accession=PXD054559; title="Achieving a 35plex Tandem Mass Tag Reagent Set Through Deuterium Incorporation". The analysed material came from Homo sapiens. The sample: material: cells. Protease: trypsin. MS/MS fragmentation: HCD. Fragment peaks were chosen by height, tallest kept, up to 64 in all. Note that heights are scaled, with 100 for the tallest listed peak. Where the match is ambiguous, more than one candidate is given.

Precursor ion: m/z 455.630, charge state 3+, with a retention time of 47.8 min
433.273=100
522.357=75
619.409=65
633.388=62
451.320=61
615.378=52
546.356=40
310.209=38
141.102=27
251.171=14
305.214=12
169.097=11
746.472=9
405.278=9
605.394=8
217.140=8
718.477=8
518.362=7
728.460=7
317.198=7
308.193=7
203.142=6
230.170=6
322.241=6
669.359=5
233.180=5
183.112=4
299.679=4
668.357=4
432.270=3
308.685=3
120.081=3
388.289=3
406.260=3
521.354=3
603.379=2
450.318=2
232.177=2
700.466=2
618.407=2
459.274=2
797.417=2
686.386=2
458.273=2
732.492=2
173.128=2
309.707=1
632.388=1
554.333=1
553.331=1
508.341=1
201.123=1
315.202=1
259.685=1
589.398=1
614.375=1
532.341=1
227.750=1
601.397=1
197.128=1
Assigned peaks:
| m/z | ion |
|---|---|
| 451.32 | y1 |
| 522.36 | y2 |
| 619.41 | y3 |
| 310.21 | y3++ |
| 732.49 | y4 |
| 433.27 | b1 |
| 546.36 | b2 |
| 633.39 | b3 |
| 746.47 | b4 |
| 601.40 | y3-H2O |
| 615.38 | b3-H2O |
| 728.46 | b4-H2O |
| 405.28 | a1 |
| 518.36 | a2 |
| 605.39 | a3 |
| 718.48 | a4 |
| 141.10 | int(PA-CO) |
| 169.10 | int(PA) |
| 173.13 | int(IS-CO) |
| 183.11 | int(IS-H2O) |
| 201.12 | int(IS) |
| 305.21 | intact tag |
Leading candidate: [TMTpro]-QISLPAK[TMTpro]
Reliability: 0.99
Also possible: none
Formula: C50[13C]14H111N11[15N]4O16
From protein: Mitochondrial glutamate carrier 1 (SLC25A22, Q9H936)
Location: 5-11
Protein's organism: Homo sapiens